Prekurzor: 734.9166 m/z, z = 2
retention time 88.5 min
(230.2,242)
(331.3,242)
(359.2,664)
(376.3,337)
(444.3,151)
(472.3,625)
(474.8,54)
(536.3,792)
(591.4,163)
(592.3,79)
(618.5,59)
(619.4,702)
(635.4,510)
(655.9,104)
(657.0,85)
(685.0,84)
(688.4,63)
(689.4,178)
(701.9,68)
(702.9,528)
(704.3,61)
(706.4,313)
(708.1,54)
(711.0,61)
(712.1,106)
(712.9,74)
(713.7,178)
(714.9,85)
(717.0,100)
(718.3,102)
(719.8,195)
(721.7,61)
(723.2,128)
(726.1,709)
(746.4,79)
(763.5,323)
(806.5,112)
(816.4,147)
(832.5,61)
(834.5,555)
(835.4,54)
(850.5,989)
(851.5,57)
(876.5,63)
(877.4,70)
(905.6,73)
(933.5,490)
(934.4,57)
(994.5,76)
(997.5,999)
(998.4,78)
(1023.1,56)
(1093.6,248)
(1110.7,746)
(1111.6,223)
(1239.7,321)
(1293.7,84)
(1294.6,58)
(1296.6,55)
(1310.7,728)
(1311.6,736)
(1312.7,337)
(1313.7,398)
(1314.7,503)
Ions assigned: a1 at 331.3 | b1 at 359.2 | y1 at 376.3 | a2 at 444.3 | b2 at 472.3 | y2 at 536.3 | a3 at 591.4 | y3-NH3 at 618.5 | b3 at 619.4 | y3 at 635.4 | b4-H2O at 688.4 | b4-NH3 at 689.4 | b4 at 706.4 | precursor-H2O^2 at 726.1 | y4-NH3 at 746.4 | y4 at 763.5 | a5 at 806.5 | b5-H2O at 816.4 | y5-H2O at 832.5 | b5 at 834.5 | b5 13C at 835.4 | y5 at 850.5 | y5 13C at 851.5 | a6 at 905.6 | b6 at 933.5 | b6 13C at 934.4 | y6 at 997.5 | y6 13C at 998.4 | b7 at 1093.6 | y7 at 1110.7 | y7 13C at 1111.6
Top hit: [+229.1629]-ELFSQVC[+57.0215]K[+229.1629]
P(correct): 99%
Molecular formula: C60[13C]8H111N13[15N]2O18S; Monoisotopic mass: 1467.8161 Da; Precursor mass error: +1.7 ppm; Explained intensity: 65%; Bond coverage: 7 of 7; Protein match: Ubiquitin carboxyl-terminal hydrolase 16 (USP16, Q9Y5T5); Location: 280-287; Observed mass: 1467.819 Da; Order not shown by the fragments: none

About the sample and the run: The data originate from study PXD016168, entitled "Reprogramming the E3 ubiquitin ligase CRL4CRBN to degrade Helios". Sampled organism(s): Homo sapiens. The study develops small-molecule molecular glues that reprogram the CRL4-CRBN E3 ligase to degrade the Treg transcription factor Helios. Global proteomics in Jurkat cells treated with DMSO (triplicate) or 1 µM of compound ALV1 or ALV2 for 4 hours assesses degradation selectivity, with all conditions multiplexed in one TMT 11-plex pool analysed as 24 fractions. Protease for the digest: trypsin. Acquisition: CID on Orbitrap Fusion Lumos. Fragments were measured at unit resolution, so match them within 0.5 m/z.